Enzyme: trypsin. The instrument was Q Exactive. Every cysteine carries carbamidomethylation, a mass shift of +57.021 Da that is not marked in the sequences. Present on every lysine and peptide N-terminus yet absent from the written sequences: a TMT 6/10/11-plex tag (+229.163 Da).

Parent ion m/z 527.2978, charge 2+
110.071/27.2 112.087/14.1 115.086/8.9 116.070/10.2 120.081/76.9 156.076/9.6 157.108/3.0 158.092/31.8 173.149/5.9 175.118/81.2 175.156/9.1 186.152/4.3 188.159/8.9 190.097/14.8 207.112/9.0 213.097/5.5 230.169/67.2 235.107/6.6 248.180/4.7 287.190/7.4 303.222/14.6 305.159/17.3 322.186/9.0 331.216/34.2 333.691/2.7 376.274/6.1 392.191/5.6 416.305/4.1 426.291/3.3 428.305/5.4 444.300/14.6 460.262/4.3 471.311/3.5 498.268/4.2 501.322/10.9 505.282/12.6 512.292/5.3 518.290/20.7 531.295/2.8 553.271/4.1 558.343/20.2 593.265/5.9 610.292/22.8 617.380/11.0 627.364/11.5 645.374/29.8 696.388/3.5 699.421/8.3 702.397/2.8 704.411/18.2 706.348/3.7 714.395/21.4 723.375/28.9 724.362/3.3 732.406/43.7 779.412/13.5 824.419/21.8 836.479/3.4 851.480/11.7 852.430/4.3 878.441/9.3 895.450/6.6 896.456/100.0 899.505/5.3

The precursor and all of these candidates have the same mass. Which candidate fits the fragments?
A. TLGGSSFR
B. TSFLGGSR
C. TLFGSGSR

Best fit: A
Matching the b and y ions to the spectrum gives 11 for A, 3 for B and 5 for C.

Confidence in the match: confident, 99%
What each peak is: 175.118 (y1), 322.186 (y2), 553.271 (y5), 610.292 (y6), 723.375 (y7), 331.216 (b1), 444.300 (b2), 501.322 (b3), 558.343 (b4), 645.374 (b5), 732.406 (b6), 157.108 (y1-H2O), 158.092 (y1-NH3), 305.159 (y2-NH3), 392.191 (y3-NH3), 593.265 (y6-NH3), 706.348 (y7-NH3), 426.291 (b2-H2O), 627.364 (b5-H2O), 714.395 (b6-H2O), 303.222 (a1), 416.305 (a2), 617.380 (a5), 704.411 (a6), 518.290 (precursor-H2O++), 207.112 (SF-CO internal), 235.107 (SF internal), 112.087 (imm R-NH3), 120.081 (imm F), 230.169 (tag ion)